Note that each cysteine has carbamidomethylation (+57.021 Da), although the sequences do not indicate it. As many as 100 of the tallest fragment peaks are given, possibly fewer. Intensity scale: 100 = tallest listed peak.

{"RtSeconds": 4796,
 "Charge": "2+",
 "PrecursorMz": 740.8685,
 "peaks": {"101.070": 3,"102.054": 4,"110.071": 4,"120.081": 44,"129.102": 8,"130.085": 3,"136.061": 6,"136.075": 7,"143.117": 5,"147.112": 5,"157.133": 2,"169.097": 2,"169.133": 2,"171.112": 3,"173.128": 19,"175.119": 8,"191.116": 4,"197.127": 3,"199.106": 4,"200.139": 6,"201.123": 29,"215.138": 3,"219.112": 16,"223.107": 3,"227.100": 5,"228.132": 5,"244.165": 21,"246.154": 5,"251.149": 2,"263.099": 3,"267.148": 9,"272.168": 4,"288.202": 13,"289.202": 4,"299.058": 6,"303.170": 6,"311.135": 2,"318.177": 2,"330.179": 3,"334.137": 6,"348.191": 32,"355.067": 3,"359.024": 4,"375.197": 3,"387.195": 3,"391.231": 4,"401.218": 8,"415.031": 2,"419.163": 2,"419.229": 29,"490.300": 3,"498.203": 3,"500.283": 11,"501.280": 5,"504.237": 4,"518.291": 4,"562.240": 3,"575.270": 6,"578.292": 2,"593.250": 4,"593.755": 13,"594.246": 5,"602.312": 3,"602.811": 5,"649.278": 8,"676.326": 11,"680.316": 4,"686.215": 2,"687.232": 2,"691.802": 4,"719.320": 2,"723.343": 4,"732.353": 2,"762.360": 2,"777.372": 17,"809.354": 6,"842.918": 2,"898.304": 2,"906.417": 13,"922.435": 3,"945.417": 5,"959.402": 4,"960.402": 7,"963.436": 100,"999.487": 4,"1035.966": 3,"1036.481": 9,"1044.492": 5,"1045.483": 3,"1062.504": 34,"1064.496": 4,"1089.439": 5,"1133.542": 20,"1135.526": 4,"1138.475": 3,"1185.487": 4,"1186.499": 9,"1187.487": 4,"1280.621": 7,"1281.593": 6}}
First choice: SLFAVGETTAEEAR, probability 99%
Modified residues: none
Chemical formula: C63H101N17O24
Theoretical neutral mass: 1479.7205 Da
Precursor mass error: +1.3 ppm
Explained intensity: 61%
Backbone bonds with an ion: 12 of 13
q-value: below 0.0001
Protein: Uroporphyrinogen-III synthase (RL4496, Q1MAQ6)
Position in protein: 77-90
Fragment annotation: 963.436 (y9) | 120.081 (immonium F) | 1062.504 (y10) | 348.191 (b3) | 419.229 (b4) | 201.123 (b2) | 1133.542 (y11) | 173.128 (a2) | 777.372 (y7) | 219.112 (internal-FA) | 906.417 (y8) | 500.283 (b5-H2O) | 676.326 (y6) | 401.218 (b4-H2O) | 175.119 (y1) | 1280.621 (y12) | 575.270 (y5) | 143.117 (internal-AV-CO) | 246.154 (y2) | 1044.492 (y10-H2O) | 228.132 (internal-AVG) | 945.417 (y9-H2O) | 391.231 (a4) | 518.291 (b5) | 102.054 (immonium E) | 191.116 (internal-FA-CO) | 504.237 (y4) | 490.300 (a5) | 330.179 (b3-H2O) | 375.197 (y3) | 171.112 (internal-AV) | 1045.483 (y10-NH3) | 732.353 (p-NH3++)

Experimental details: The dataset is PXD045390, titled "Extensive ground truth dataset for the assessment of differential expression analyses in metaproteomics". Proteolytic enzyme: trypsin. Spectra from Orbitrap Exploris 480, fragmentation method HCD.